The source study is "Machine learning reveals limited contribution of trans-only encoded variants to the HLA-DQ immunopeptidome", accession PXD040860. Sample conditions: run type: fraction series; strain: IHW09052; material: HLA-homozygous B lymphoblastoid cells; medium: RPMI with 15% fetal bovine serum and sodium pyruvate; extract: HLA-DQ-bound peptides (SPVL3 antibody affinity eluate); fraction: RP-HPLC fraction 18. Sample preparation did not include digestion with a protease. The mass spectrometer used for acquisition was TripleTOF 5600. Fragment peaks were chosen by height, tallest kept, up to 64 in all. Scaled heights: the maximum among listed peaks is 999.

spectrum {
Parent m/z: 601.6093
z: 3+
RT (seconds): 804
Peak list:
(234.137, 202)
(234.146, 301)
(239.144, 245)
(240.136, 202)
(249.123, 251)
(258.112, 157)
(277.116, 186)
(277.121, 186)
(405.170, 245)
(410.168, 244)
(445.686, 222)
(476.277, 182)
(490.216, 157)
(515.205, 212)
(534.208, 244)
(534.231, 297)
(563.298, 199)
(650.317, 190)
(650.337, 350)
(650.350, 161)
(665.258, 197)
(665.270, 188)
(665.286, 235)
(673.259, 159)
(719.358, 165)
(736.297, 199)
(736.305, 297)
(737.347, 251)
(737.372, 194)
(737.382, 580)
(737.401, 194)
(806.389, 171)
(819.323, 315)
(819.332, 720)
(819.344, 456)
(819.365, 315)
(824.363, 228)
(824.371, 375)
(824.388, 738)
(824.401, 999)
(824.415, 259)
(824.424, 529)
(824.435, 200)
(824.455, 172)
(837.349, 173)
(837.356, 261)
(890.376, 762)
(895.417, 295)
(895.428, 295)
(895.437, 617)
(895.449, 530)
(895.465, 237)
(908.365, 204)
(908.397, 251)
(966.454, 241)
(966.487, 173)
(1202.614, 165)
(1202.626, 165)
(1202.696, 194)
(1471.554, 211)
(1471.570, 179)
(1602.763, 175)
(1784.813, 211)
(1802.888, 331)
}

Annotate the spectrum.
234.146 = y2, 249.123 = a2, 277.116 = b2, 405.170 = b3, 476.277 = y4, 534.208 = b4, 563.298 = y5, 650.337 = y6, 665.258 = b5, 719.358 = y7-H2O, 736.297 = b6, 737.372 = y7, 806.389 = y8-H2O, 819.332 = b7-H2O, 819.365 = y16-H2O²⁺, 824.401 = y8, 837.349 = b7, 890.376 = b8-H2O, 895.437 = y9, 908.397 = b8, 966.487 = y10

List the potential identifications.
1. FEQEMATAASSSSLEKS (confidence 0.99)

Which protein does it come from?
Actin, cytoplasmic 2 (ACTG1, P63261), residues 223 to 239 (other genes whose proteins hold it: 2).